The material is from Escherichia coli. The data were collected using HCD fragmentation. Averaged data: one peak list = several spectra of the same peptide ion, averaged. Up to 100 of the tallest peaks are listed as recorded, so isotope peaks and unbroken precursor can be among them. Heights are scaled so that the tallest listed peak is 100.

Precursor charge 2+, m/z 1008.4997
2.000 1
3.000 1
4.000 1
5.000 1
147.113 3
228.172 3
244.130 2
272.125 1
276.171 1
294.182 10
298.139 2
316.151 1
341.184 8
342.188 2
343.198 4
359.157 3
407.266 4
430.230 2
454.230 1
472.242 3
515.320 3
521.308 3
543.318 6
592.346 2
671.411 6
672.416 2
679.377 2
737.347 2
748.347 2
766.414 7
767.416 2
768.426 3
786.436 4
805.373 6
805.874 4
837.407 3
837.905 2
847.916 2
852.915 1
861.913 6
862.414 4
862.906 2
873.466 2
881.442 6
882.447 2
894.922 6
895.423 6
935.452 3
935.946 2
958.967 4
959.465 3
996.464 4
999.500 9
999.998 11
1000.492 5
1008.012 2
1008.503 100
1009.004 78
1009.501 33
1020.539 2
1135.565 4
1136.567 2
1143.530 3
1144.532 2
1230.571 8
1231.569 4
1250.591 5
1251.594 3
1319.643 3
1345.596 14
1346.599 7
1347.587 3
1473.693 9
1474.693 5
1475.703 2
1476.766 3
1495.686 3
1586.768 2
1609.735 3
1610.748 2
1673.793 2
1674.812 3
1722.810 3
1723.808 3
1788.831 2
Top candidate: VKDSLKDSFDDSSANLFK 0.99
Modified residues: none
Elemental formula: C88H138N22O32
Monoisotopic mass: 2014.9848 Da
Explained intensity: 95%
What each peak is:
147.11,y1
294.18,y2
407.27,y3
521.31,y4
592.35,y5
679.38,y6
766.41,y7
881.44,y8
996.46,y9
1143.53,y10
1230.57,y11
1345.60,y12
1473.69,y13
737.35,y13++
1586.77,y14
1673.79,y15
837.41,y15++
1788.83,y16
894.92,y16++
958.97,y17++
228.17,b2
343.20,b3
430.23,b4
543.32,b5
671.41,b6
786.44,b7
873.47,b8
1020.54,b9
1135.57,b10
1250.59,b11
1495.69,b14
748.35,b14++
1609.74,b15
805.37,b15++
1722.81,b16
861.91,b16++
935.45,b17++
276.17,y2-H2O
768.43,b7-H2O
852.92,b16-H2O++
515.32,a5
999.50,p-H2O++
1008.50,p++
244.13,internal KD
298.14,internal DSL-H2O
316.15,internal DSL
672.42,b6 iso1
767.42,y7 iso1
805.87,b15++ iso1
837.91,y15++ iso1
862.41,b16++ iso1
862.91,b16++ iso2
882.45,y8 iso1
895.42,y16++ iso1
935.95,b17++ iso1
959.47,y17++ iso1
1000.00,p-H2O++ iso1
1000.49,p-H2O++ iso2
1009.00,p++ iso1
1009.50,p++ iso2
1136.57,b10 iso1
1144.53,y10 iso1
1231.57,y11 iso1
1251.59,b11 iso1
1346.60,y12 iso1
1347.59,y12 iso2
1474.69,y13 iso1
1475.70,y13 iso2
1610.75,b15 iso1
1674.81,y15 iso1
1723.81,b16 iso1